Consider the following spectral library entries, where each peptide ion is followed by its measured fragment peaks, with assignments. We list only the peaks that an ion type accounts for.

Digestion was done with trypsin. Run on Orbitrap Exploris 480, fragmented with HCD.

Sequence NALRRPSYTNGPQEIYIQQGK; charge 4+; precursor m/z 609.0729
101.071 5 imm Q
102.055 22 imm E
129.102 11 y1-H2O
136.076 29 imm Y
147.113 3 y1
204.135 5 y2
226.119 5 int(PQ)
249.161 8 int(IY-CO)
257.124 3 int(QQ)
277.154 5 int(IY)
314.183 4 y3-H2O
315.166 5 y3-NH3
332.193 11 y3
368.704 5 y6 2+
405.212 4 int(YIQ)
442.241 7 y4-H2O
443.230 20 b12 3+
460.252 18 y4
528.934 9 b14 3+
530.288 3 b9 2+
573.336 31 y5
587.311 15 b10 2+
606.816 11 b11-H2O 2+
607.309 30 b11-NH3 2+
615.821 67 b11 2+
664.344 7 b12 2+
719.372 4 y6-NH3
719.856 4 b13-NH3 2+
728.377 44 b13 2+
736.400 69 y6
784.386 14 b14-NH3 2+
792.898 100 b14 2+
840.930 6 b15-NH3 2+
930.972 8 b16 2+
931.472 10 b16 2+ M+1
978.527 12 y8
How sure: 0.99

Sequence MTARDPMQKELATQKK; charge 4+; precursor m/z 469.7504
101.071 12 imm Q
102.056 4 imm E
104.053 100 imm M
129.102 58 y1-H2O
130.087 7 y1-NH3
147.113 15 y1
205.101 15 a2
233.096 8 b2
275.208 8 y2
288.135 5 b5 2+
343.171 7 int(ARD)
400.233 4 y7-H2O 2+
403.267 5 y3
434.580 35 y11 3+
444.221 28 int(TARD)
465.247 5 precursor-H2O 4+
465.498 5 precursor-NH3 4+
465.747 5 precursor-NH3 4+ M+1
473.290 7 y8 2+
504.314 13 y4
528.318 6 y9-H2O 2+
528.810 12 y9-NH3 2+
537.319 4 y9 2+
548.635 32 y14 3+
575.261 36 b5
575.356 14 y5
577.301 6 b15 3+
582.318 83 y15 3+
594.785 4 b10 2+
602.845 8 y10 2+
642.860 5 y11-NH3 2+
651.367 30 y11 2+
672.312 12 b6
688.437 15 y6
799.464 4 y7-H2O
803.353 4 b7
817.483 17 y7
931.414 4 b8
945.578 8 y8
How sure: 0.99